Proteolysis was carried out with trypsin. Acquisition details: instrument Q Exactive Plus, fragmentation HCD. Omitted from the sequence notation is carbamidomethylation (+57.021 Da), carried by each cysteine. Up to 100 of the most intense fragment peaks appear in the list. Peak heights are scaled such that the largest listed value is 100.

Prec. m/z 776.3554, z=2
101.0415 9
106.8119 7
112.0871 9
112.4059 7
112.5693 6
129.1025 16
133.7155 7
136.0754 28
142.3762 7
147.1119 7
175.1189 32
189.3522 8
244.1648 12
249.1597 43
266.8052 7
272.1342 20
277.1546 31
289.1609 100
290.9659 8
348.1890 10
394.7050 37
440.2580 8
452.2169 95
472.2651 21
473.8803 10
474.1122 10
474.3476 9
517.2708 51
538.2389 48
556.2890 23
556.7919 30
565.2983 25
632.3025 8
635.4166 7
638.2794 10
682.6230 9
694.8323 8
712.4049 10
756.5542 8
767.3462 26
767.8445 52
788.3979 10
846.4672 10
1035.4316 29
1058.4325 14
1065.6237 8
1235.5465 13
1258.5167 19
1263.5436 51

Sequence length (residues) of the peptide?
Residues: 13.

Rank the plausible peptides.
YLAEGDDRDVENR
P(correct): 0.99

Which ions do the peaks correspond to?
immonium R-17: 112.09
immonium Y: 136.08
y1: 175.12
a2: 249.16
y2-17: 272.13
b2: 277.15
y2: 289.16
b3: 348.19
y6^2: 394.71
y7^2: 452.22
y4: 517.27
y9^2: 538.24
y5: 632.30
y11^2: 638.28
prec-18^2: 767.35
prec-17^2: 767.84
y6: 788.40
b9: 1035.43
y9-17: 1058.43
a11: 1235.55
y11-17: 1258.52
b11: 1263.54

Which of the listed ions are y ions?
y1, y2, y4, y5, y6, y7, y9 and y11.

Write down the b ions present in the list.
b2, b3, b9 and b11.

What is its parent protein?
RNA helicase (AXG93_1130s1780, A0A176VG96), residues 306 to 318.